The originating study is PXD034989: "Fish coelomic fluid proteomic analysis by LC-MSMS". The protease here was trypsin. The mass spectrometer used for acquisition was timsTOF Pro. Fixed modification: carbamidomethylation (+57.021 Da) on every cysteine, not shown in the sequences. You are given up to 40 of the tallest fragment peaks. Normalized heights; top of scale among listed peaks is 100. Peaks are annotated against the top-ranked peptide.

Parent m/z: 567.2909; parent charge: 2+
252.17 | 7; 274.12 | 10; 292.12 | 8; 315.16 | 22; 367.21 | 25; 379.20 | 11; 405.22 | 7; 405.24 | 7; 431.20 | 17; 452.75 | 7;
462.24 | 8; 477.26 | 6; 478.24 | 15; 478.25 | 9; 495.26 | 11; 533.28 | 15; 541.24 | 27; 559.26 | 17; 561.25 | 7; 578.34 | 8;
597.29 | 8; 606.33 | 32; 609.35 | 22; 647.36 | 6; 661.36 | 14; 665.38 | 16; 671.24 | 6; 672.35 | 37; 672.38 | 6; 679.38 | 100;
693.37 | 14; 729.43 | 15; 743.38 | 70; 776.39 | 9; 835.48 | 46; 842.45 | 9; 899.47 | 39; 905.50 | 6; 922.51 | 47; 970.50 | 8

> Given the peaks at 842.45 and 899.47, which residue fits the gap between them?
gap=57.02; residue=glycine (G); residue mass=57.02

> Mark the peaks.
431.20: y3 +HM[+15.9949]K, 559.26: y4 +Q, 672.35: y5 +L, 743.38: y6 +A, 842.45: y7 +V, 899.47: y8 +G, 292.12: b3 +FSG, 367.21: y3-CH4SO, 495.26: y4-CH4SO, 679.38: y6-CH4SO, 835.48: y8-CH4SO, 922.51: y9-CH4SO, 274.12: b3-H2O, 315.16: int(SGVA), 379.20: int(LQH)

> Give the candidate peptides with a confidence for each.
FSGVALQHM[+15.9949]K
Estimated probability: 99%

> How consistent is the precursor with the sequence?
Theoretical m/z = 567.2922, thus error = -2.4 ppm.

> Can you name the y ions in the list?
y3, y4, y5, y6, y7 and y8.

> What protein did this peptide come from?
Dystroglycan 1 (LOC110494819, A0A8C7W588, Oncorhynchus mykiss), residues 254 to 263 (other genes whose proteins hold it: 4).

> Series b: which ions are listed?
b3.